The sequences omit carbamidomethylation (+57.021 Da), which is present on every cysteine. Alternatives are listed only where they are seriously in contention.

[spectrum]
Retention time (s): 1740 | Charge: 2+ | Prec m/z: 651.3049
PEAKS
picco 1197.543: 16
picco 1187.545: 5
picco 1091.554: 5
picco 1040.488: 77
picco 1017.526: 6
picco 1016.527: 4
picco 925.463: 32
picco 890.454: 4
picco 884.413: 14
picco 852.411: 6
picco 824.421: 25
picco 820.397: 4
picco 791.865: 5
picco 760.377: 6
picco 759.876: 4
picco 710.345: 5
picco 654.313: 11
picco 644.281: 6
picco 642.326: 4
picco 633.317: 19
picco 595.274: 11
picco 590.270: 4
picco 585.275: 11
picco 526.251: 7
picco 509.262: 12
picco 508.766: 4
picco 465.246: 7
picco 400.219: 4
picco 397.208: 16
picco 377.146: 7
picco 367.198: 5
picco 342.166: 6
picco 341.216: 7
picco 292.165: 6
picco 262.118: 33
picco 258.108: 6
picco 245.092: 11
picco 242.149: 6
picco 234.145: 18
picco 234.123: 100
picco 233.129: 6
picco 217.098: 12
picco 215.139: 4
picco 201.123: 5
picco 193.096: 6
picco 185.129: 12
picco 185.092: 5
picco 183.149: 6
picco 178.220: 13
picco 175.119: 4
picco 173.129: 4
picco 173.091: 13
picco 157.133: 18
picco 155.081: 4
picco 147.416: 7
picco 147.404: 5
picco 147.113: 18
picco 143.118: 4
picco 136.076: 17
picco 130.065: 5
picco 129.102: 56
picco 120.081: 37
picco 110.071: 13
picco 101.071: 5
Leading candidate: NFDTGLQEYKS
Match probability: 0.99
Elemental formula: C57H84N14O21
Calculated monoisotopic mass: 1300.5935 Da
Precursor mass error: +1.3 ppm
Backbone bonds with an ion: 8 of 10
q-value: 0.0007
Specificity: one end was not made by the enzyme
Identified fragments:
* 234.145 = y2
* 397.208 = y3
* 526.251 = y4
* 654.313 = y5
* 824.421 = y7
* 925.463 = y8
* 1040.488 = y9
* 1187.545 = y10
* 262.118 = b2
* 377.146 = b3
* 585.275 = y10-H2O++
* 245.092 = b2-NH3
* 590.270 = b10-NH3++
* 234.123 = a2
* 242.149 = LQ internal
* 258.108 = QE internal
* 292.165 = YK internal
* 400.219 = TGLQ internal
* 101.071 = Imm-Q
* 120.081 = Imm-F
* 136.076 = Imm-Y

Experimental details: Synthetic tryptic peptides representing human proteins were made in pools of about 1,000 peptides and measured by LC-MS/MS. Runs differ by peptide pool and by fragmentation method (HCD, CID, ETD, EThCD), to build a spectral library for deep-learning spectrum prediction. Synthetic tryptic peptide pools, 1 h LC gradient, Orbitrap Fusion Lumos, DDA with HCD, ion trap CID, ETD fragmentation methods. Experimental condition: run type: standard; material: synthetic tryptic peptide pool. The fragmentation method was HCD. Material: synthetic peptides.